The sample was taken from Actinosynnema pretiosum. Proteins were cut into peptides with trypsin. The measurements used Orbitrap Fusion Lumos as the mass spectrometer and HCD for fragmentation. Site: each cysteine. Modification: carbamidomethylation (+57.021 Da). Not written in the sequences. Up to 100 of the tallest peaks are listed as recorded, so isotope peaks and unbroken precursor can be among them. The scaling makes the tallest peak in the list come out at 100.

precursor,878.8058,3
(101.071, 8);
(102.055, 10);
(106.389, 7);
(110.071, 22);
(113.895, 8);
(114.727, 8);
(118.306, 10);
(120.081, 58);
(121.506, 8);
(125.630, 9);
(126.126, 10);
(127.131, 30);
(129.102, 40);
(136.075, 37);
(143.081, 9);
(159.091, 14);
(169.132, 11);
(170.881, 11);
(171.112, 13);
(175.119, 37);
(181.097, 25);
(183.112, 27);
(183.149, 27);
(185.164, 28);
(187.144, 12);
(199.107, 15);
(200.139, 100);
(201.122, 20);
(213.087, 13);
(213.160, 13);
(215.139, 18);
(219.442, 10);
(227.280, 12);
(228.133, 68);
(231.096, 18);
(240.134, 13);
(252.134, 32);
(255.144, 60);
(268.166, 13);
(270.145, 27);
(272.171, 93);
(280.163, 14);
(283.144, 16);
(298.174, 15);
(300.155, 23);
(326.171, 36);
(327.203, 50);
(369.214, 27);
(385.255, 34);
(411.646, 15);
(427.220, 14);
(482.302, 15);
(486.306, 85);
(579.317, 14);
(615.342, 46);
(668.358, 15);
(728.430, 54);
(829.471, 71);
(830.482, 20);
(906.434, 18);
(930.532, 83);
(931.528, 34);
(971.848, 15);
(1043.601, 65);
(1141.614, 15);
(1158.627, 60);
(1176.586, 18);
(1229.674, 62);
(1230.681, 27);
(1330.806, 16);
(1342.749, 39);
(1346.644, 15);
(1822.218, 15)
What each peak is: 175.119 -> y1, 272.171 -> y2, 385.255 -> y3, 486.306 -> y4, 615.342 -> y5, 728.430 -> y6, 829.471 -> y7, 930.532 -> y8, 1043.601 -> y9, 1158.627 -> y10, 1229.674 -> y11, 1342.749 -> y12, 228.133 -> b2, 327.203 -> b3, 255.144 -> y2-17, 1141.614 -> y10-17, 906.434 -> b8-18, 200.139 -> a2, 171.112 -> AV internal, 181.097 -> PT-18 internal, 185.164 -> LV-28 internal, 187.144 -> LT-28 internal, 199.107 -> PT internal, 213.087 -> ET-18 internal, 213.160 -> LV internal, 215.139 -> LT internal, 231.096 -> ET internal, 252.134 -> PTA-18 internal, 270.145 -> PTA internal, 300.155 -> LAD internal, 369.214 -> PTAV internal, 102.055 -> imm E, 120.081 -> imm F, 136.075 -> imm Y, 931.528 -> y8 13C, 1230.681 -> y11 13C
What it could be:
* NLVGTFYEPTAVLADLTTLETLPR (prob. 99%)
Formula: C120H192N28O38
Theoretical neutral mass: 2633.3952 Da
Error: +0.1 ppm
Backbone bonds with an ion: 14 of 23
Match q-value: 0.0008
Protein: 3-dehydroquinate synthase (aroB, A0AA45L5Y8)
Organism: Actinosynnema pretiosum
Observed mass: 2633.396 Da